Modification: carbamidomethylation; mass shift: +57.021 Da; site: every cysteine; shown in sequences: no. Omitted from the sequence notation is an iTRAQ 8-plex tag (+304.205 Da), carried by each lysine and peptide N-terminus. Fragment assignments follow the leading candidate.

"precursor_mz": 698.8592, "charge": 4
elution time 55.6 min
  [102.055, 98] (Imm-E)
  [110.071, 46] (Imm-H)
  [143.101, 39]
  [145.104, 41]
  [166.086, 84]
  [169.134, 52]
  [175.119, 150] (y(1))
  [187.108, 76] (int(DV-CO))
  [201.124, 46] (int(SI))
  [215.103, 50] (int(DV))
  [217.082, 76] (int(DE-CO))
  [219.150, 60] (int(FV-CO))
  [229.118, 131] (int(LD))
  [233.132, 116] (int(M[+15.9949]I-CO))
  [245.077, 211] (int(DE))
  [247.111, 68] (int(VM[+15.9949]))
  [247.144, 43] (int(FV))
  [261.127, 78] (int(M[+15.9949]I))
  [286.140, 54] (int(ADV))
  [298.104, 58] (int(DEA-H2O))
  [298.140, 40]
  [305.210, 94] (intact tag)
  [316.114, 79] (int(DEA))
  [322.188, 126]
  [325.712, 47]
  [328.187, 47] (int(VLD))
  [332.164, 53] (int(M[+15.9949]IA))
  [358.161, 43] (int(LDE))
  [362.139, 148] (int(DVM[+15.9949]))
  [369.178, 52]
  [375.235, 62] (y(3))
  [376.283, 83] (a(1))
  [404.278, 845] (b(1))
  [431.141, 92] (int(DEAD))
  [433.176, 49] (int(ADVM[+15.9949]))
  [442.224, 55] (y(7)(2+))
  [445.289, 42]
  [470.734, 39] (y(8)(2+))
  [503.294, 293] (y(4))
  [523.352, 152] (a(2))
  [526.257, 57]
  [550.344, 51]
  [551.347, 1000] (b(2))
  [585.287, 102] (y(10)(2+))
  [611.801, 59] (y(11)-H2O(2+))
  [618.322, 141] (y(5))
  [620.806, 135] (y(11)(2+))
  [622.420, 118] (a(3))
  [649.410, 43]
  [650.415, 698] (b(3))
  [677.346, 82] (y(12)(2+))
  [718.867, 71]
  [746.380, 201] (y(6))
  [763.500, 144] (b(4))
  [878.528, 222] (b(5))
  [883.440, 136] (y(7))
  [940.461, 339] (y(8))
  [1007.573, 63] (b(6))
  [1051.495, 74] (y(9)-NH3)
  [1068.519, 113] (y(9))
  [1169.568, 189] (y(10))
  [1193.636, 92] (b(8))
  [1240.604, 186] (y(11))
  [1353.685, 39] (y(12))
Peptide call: VFVLDEADVM[+15.9949]IATQGHQDQSIR
Est. probability: 99%
Mods: oxidation on M10
Formula: C113[13C]7H194N33[15N]O40S
Calculated monoisotopic mass: 2791.4117 Da
Order not shown by the fragments: A7-D8, V9-M10, S20-I21

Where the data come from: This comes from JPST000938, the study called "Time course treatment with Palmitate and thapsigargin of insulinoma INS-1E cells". Origin (species): Rattus rattus. The sample: material: INS-1E insulinoma cells; strain: INS-1E. Cleavage enzyme: trypsin. Instrument = LTQ Orbitrap Velos; fragmentation = HCD.